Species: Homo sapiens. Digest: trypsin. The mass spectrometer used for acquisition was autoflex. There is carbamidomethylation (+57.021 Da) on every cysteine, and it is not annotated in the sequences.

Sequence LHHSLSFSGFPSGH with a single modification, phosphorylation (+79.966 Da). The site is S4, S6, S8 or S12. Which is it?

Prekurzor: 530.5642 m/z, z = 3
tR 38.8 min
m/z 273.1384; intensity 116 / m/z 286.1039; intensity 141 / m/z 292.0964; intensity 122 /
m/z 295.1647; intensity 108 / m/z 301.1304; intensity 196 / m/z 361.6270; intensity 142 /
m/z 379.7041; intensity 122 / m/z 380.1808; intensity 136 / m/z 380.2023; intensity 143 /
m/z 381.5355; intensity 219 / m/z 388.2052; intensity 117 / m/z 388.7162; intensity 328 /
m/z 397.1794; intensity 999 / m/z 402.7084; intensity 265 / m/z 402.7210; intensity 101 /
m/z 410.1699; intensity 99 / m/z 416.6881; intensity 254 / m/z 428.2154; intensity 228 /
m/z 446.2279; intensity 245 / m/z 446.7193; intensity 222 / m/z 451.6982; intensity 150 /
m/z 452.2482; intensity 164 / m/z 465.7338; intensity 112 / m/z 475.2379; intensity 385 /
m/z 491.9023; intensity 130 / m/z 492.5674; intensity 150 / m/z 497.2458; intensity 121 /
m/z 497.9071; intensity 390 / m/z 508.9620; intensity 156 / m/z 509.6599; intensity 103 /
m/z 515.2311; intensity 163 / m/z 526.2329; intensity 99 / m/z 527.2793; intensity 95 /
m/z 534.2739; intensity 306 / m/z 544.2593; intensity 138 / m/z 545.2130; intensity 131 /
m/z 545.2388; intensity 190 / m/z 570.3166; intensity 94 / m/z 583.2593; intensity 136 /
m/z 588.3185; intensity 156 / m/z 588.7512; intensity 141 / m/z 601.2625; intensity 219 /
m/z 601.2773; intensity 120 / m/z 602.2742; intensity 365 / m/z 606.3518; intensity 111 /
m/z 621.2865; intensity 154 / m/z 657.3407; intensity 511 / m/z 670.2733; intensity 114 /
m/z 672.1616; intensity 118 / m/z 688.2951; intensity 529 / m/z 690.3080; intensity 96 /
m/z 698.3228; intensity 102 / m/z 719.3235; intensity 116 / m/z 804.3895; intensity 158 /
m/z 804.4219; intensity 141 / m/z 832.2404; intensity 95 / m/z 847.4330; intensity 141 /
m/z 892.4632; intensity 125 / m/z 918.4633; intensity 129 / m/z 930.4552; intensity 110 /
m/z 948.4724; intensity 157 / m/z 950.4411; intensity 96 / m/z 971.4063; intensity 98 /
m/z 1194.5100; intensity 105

b4 at 475.2379 and b5 at 588.3185 can be matched with the modification on S6, but not with it on S4. The observation of b7^2 at 451.6982 and y7 at 688.2951 is consistent with S6 and inconsistent with S8. Looking at y4 at 397.1794, b7^2 at 451.6982 and y7 at 688.2951, the match is with S6, not with S12. The position is S6, as in LHHSLS(ph)FSGFPSGH.

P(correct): 95%
Interpreted peaks: 388.2052 is b3, 397.1794 is y4, 402.7084 is b7-H3PO4^2, 446.2279 is b8-H3PO4^2, 451.6982 is b7^2, 475.2379 is b4, 497.9071 is precursor-H3PO4^3, 526.2329 is y5-H2O, 544.2593 is y5, 570.3166 is b5-H2O, 583.2593 is y6-H2O, 588.3185 is b5, 601.2773 is y6, 621.2865 is y12-H3PO4^2, 657.3407 is b6-H3PO4, 670.2733 is y12^2, 688.2951 is y7, 804.4219 is b7-H3PO4, 948.4724 is b9-H3PO4, 971.4063 is b8-H2O